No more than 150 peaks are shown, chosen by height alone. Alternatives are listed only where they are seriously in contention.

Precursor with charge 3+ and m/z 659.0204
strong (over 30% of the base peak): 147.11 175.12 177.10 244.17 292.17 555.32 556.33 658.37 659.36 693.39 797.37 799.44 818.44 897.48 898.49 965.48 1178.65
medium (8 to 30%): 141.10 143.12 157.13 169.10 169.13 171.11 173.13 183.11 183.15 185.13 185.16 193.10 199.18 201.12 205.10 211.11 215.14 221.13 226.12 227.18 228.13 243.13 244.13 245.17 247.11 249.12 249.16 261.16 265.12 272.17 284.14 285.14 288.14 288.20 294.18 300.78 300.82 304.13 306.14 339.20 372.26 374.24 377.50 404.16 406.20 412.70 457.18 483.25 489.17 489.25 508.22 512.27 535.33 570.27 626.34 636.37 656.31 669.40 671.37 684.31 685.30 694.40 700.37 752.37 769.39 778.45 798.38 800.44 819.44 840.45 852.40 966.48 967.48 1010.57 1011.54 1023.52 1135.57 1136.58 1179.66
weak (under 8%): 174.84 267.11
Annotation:
  147.11 y1+
  211.11 b2-NH3+
  228.13 b2+
  244.17 y2+
  245.17 y2+ iso1
  339.20 PALG internal
  372.26 y3+
  457.18 DGHF internal
  483.25 b9++
  535.33 y4+
  636.37 y5+
  656.31 a6+
  684.31 b6+
  693.39 y6+
  694.40 y6+ iso1
  840.45 y7+
  897.48 y8+
  898.49 y8+ iso1
  965.48 b9+
  966.48 b9+ iso1
  967.48 b9+ iso2
  1010.57 y9+
  1135.57 b11+
  1136.58 b11+ iso1
  1178.65 y11+
  1179.66 y11+ iso1
Candidates: {"LNDGHFIPALGFGTYKPK": 0.99}
Elemental formula: C94H139N23O24 | Monoisotopic mass: 1974.0363 Da | Share of listed intensity explained: 33% | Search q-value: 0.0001 | Precursor neutral mass: 1974.039 Da

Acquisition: Sample from Rattus norvegicus. Proteins were subjected to digestion with trypsin. The peptide ions were fragmented by HCD; the mass spectrometer was Q Exactive.